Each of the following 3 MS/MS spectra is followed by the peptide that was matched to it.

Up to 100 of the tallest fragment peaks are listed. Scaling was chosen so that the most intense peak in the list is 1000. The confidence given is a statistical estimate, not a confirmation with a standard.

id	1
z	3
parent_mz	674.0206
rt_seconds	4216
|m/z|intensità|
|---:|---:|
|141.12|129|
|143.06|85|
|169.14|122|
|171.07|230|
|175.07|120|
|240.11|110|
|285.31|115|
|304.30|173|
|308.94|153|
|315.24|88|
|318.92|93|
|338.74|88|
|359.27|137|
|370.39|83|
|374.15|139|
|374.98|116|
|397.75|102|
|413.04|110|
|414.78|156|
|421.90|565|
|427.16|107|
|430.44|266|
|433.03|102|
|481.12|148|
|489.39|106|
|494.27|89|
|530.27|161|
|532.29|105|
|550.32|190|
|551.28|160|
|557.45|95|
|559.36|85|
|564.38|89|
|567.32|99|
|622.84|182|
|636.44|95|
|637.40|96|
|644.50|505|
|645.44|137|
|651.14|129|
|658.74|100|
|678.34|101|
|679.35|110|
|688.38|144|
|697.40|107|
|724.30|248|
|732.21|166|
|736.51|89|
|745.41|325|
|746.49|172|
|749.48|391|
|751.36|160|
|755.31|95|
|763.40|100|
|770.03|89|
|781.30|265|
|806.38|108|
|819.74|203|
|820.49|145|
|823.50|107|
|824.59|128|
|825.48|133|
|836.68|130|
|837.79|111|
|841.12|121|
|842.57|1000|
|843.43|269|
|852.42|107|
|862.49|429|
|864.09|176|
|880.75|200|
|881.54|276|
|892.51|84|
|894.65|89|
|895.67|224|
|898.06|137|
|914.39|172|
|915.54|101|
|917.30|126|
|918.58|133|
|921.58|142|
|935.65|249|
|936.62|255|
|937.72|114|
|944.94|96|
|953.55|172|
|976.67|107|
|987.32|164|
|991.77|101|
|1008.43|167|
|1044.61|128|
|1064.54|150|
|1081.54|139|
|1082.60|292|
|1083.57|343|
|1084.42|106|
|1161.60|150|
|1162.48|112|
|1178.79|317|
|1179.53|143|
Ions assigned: {"175.07": "y1+ +R", "359.27": "y3+ +AL", "430.44": "y4+ +A", "644.50": "y6+ +DV", "745.41": "y7+ +T", "842.57": "y8+ +P", "421.90": "y8++", "1044.61": "y10+ +SD", "636.44": "y12++ +LN", "171.07": "b2+ +VA", "550.32": "b5+ +EIH", "678.34": "b6+ +Q", "749.48": "b7+ +A", "862.49": "b8+ +L", "976.67": "b9+ +N", "1178.79": "b11+ +SD", "532.29": "b10++ or b5-H2O+", "645.44": "y6+ 13C", "843.43": "y8+ 13C"}
Shortlist:
* VAEIHQALNSDPTDVAALR (confident, 99%)
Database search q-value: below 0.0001; Protein: TBC1 domain family member 20 (TBC1D20, Q96BZ9); Species: Homo sapiens; Neutral mass: 2019.040 Da; Order not shown by the fragments: V1-A2, E3-H5, S10-D11, D14-V15, A17-L18

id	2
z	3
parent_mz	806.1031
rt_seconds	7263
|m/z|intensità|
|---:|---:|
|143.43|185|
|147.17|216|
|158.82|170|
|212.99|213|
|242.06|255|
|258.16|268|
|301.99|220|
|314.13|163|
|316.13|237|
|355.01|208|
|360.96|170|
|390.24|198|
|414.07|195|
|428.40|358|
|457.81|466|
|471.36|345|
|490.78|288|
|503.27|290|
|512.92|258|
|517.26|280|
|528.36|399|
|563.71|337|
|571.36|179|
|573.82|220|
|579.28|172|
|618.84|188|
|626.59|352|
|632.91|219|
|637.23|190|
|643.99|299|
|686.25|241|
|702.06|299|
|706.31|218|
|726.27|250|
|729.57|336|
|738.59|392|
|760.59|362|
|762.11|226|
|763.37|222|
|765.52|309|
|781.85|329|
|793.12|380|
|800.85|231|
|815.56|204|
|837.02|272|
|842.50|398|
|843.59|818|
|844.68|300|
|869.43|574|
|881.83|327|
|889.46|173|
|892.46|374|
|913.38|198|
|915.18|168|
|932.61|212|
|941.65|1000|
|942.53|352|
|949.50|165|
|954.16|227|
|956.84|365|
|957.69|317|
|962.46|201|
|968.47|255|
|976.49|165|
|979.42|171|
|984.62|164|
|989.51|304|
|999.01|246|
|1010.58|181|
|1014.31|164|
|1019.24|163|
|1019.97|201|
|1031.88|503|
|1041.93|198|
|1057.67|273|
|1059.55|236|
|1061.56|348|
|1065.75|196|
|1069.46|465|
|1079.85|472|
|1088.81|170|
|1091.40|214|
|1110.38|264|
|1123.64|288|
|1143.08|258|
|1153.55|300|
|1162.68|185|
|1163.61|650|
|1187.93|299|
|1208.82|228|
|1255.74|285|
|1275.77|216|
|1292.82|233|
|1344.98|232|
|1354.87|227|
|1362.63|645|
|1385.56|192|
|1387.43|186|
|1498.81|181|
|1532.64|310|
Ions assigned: {"147.17": "y1+ +K", "390.24": "y3+ +EN", "503.27": "y4+ +L", "760.59": "y6+ +QE", "1061.56": "y9+ +DSV", "1162.68": "y10+ +T", "1275.77": "y11+ +L", "1362.63": "y12+ +S", "738.59": "y13++ +I", "626.59": "b6+", "842.50": "b8+ +TD", "941.65": "b9+ +V", "471.36": "b9++", "571.36": "b11++ +IS", "1014.31": "b19++", "942.53": "b9+ 13C"}
Shortlist:
* RISGLVTDVISLTDSVQELENK (confident, 98%)
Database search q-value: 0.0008; Protein: Inhibitor of nuclear factor kappa-B kinase-interacting protein (IKBIP, Q70UQ0); Species: Homo sapiens; Neutral mass: 2415.287 Da; Order not shown by the fragments: R1-V6, T7-D8, D14-V16, Q17-E18, E20-N21

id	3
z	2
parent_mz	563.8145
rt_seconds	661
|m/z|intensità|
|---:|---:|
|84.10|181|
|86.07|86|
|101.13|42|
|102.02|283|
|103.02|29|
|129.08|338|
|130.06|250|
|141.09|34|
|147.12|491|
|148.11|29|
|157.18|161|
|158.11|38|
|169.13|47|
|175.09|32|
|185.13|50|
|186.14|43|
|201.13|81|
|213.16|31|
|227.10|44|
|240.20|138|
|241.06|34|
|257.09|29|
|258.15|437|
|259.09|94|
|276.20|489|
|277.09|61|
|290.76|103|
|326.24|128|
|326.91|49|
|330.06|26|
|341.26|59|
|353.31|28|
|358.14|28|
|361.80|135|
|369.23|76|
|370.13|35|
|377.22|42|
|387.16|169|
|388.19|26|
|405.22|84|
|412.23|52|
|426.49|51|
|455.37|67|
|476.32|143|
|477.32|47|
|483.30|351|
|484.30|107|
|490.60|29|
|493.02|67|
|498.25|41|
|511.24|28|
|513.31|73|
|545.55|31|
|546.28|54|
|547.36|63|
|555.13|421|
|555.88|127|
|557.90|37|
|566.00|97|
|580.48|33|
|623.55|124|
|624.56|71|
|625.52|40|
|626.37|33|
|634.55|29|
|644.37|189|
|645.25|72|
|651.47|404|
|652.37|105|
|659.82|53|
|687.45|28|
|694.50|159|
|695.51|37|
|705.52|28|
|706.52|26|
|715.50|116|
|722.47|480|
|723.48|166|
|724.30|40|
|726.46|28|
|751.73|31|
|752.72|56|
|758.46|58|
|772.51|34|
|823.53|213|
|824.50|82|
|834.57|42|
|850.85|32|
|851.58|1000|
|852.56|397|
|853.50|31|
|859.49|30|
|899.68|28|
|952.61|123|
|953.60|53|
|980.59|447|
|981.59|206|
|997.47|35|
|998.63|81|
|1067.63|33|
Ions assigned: {"147.12": "y1+ +K", "276.20": "y2+ +E", "405.22": "y3+ +E", "476.32": "y4+ +A", "547.36": "y5+ +A", "644.37": "y6+ +P", "715.50": "y7+ +A", "341.26": "b3+ +RAL", "412.23": "b4+ +A", "483.30": "b5+ +A", "580.48": "b6+ +P", "290.76": "b6++", "651.47": "b7+ +A", "326.24": "b7++", "722.47": "b8+ +A", "361.80": "b8++", "851.58": "b9+ +E", "980.59": "b10+ +E", "258.15": "y2-H2O+", "387.16": "y3-H2O+", "705.52": "b8-NH3+", "834.57": "b9-NH3+", "129.08": "a1+", "455.37": "a5+", "694.50": "a8+", "823.53": "a9+", "952.61": "a10+ or y10-H2O+", "555.13": "precursor-H2O++", "86.07": "imm(L/I)", "477.32": "y4+ 13C", "484.30": "b5+ 13C", "645.25": "y6+ 13C", "652.37": "b7+ 13C", "723.48": "b8+ 13C", "852.56": "b9+ 13C", "981.59": "b10+ 13C"}
Shortlist:
* RALAAPAAEEK (confident, 99%)
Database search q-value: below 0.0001; Protein: Large neutral amino acids transporter small subunit 1 (SLC7A5, Q01650); Species: Homo sapiens; Neutral mass: 1125.614 Da; Order not shown by the fragments: R1-L3

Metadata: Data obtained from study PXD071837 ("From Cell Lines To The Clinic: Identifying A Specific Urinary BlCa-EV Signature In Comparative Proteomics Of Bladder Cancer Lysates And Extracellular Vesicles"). The specimen is from Homo sapiens. Digestion was done with trypsin. Note that the data were acquired on Orbitrap Eclipse with HCD fragmentation. Fragment tolerance: 0.5 m/z.